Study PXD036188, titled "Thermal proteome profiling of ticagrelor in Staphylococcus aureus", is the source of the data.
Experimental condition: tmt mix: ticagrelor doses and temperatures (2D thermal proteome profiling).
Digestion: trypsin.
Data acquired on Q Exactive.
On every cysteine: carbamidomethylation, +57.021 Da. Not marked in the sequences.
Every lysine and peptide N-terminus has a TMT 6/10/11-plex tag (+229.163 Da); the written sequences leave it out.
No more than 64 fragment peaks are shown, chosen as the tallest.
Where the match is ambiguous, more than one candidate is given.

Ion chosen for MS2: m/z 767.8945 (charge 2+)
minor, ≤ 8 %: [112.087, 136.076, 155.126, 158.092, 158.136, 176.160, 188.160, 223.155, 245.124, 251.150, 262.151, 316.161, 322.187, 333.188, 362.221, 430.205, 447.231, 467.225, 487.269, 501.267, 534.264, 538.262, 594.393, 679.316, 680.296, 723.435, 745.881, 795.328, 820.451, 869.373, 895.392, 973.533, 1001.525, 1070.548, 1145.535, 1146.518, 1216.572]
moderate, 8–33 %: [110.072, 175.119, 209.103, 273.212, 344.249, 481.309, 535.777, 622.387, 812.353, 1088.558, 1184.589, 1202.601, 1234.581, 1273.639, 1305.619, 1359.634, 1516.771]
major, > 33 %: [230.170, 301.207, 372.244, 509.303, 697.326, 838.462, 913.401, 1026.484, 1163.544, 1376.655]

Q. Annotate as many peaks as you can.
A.
mz,ion
110.072,imm. H
112.087,imm. R-NH3
136.076,imm. Y
158.092,y1-NH3
175.119,y1
209.103,int. AH
223.155,int. HI-CO
230.170,whole tag
245.124,y2-NH3
251.150,int. HI
262.151,y2
273.212,a1
301.207,b1
316.161,y3-NH3
322.187,int. AHI
333.188,y3
344.249,a2
372.244,b2
430.205,y4-NH3
447.231,y4
467.225,int. HITD
481.309,a3
501.267,b7²⁺
509.303,b3
534.264,y5
535.777,b8-H2O²⁺
594.393,a4
622.387,b4
679.316,y6-H2O
680.296,y6-NH3
697.326,y6
723.435,b5
795.328,y7-NH3
812.353,y7
820.451,b6-H2O
838.462,b6
895.392,y8-H2O
913.401,y8
973.533,a7
1001.525,b7
1026.484,y9
1070.548,b8-H2O
1088.558,b8
1145.535,y10-H2O
1146.518,y10-NH3
1163.544,y10
1184.589,b9-H2O
1202.601,b9
1216.572,y11-H2O
1234.581,y11
1273.639,b10

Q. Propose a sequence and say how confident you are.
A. AAHITDYSNASR
ID confidence: 99%